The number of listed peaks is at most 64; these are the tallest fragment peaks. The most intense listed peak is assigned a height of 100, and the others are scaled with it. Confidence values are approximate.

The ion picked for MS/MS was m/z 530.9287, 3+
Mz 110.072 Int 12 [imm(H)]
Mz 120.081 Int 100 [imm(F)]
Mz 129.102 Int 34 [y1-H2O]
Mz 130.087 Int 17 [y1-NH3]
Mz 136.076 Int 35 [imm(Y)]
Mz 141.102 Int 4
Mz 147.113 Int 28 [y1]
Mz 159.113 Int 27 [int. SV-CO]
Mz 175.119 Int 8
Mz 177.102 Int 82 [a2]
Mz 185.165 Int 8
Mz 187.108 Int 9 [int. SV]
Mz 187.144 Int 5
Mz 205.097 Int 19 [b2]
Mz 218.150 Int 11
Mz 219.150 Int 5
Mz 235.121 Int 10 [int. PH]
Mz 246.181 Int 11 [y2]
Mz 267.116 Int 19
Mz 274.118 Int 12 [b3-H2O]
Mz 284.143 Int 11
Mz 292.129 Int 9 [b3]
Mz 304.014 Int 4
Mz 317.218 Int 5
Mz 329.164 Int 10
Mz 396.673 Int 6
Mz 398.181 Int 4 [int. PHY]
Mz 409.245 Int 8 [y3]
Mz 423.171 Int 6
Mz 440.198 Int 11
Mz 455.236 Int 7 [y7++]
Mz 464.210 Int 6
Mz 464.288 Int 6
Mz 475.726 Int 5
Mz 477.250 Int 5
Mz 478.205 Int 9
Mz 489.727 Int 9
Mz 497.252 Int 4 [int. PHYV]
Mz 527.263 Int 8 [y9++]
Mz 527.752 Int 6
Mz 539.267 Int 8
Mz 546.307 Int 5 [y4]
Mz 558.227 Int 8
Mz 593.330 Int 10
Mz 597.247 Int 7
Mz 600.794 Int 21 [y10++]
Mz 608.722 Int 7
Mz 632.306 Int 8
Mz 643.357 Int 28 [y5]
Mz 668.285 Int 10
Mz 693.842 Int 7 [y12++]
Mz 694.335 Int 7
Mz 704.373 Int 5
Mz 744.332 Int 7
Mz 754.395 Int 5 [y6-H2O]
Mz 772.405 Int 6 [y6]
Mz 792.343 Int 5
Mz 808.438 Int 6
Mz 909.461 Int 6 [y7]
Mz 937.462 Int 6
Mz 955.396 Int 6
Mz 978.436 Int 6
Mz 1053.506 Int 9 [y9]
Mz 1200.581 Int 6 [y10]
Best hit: GFSVFGSHEPHYVK
Match confidence: confident, 99%
Not ruled out: none
Modifications: none; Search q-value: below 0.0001; Neutral mass: 1589.764 Da

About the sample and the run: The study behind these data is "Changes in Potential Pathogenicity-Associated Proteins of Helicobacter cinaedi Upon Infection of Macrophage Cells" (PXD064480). Sample organism: Helicobacter cinaedi CCUG 18818 = ATCC BAA-847. Recorded for this sample: strain: ATCC BAA-847. Proteins were cut into peptides with trypsin. The peptides were measured on Q Exactive HF.